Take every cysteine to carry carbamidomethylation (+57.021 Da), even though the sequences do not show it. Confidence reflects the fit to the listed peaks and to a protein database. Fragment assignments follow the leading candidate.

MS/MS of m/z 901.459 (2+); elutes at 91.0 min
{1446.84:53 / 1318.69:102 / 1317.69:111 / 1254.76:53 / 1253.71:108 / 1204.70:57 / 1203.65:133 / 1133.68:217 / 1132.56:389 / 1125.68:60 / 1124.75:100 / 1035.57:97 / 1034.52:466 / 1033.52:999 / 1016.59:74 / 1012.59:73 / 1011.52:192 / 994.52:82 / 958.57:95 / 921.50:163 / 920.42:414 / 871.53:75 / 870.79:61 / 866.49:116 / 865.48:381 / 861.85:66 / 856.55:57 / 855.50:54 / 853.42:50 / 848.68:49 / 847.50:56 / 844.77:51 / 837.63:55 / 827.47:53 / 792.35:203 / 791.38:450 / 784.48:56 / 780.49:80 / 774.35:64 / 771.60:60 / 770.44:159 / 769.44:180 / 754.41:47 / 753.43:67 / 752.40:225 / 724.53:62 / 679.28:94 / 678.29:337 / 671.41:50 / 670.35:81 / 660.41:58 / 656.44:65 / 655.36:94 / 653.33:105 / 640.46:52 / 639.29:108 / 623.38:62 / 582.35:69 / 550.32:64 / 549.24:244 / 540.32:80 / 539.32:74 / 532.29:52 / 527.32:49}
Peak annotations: [(549.24, "y(4)+"), (678.29, "y(5)+"), (791.38, "y(6)+"), (920.42, "y(7)+"), (1033.52, "y(8)+"), (1132.56, "y(9)+"), (1203.65, "y(10)+"), (1317.69, "y(11)+"), (1446.84, "y(12)+"), (780.49, "y(13)++"), (670.35, "b(6)+"), (769.44, "b(7)+"), (1011.52, "b(9)+"), (1124.75, "b(10)+"), (1253.71, "b(11)+"), (532.29, "y(4)-NH3+"), (774.35, "y(6)-NH3+"), (582.35, "b(5)-NH3+"), (653.33, "b(6)-NH3+"), (752.40, "b(7)-NH3+"), (865.48, "b(8)-NH3+"), (994.52, "b(9)-NH3+"), (550.32, "y(4)+ 13C"), (679.28, "y(5)+ 13C"), (753.43, "b(7)-NH3+ 13C"), (792.35, "y(6)+ 13C"), (866.49, "b(8)-NH3+ 13C"), (921.50, "y(7)+ 13C"), (1012.59, "b(9)+ 13C"), (1034.52, "y(8)+ 13C"), (1125.68, "b(10)+ 13C"), (1133.68, "y(9)+ 13C"), (1204.70, "y(10)+ 13C"), (1254.76, "b(11)+ 13C"), (1318.69, "y(11)+ 13C")]
Suggested sequence: IELENAVLELENQCK
Confidence: 0.90
Intensity explained: 77% | Bonds covered: 10 of 14 | Protein's organism: Mesomycoplasma hyopneumoniae | Precursor neutral mass: 1800.903 Da | Stretches of unproven order: I1-E2, N12-K15

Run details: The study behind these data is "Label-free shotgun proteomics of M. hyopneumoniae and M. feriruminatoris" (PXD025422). Species listed for the study: Mesomycoplasma hyopneumoniae 232 and Mycoplasma feriruminatoris. Whole-proteome label-free shotgun comparison of a slow-growing mycoplasma (M. hyopneumoniae) and a fast-growing one (M. feriruminatoris) to study proteome features linked to growth rate. Cells of each species were grown in their own medium, lysed with urea or SDS buffer, with two biological replicates per condition and species. Sample details: strain: 232; material: cells; medium: Hayflick medium without glucose with 0.5% sodium pyruvate; time: 48 h growth. Digested with trypsin. The instrument in this experiment was LTQ Orbitrap Velos; ions were fragmented by CID. Fragment tolerance: 0.5 m/z.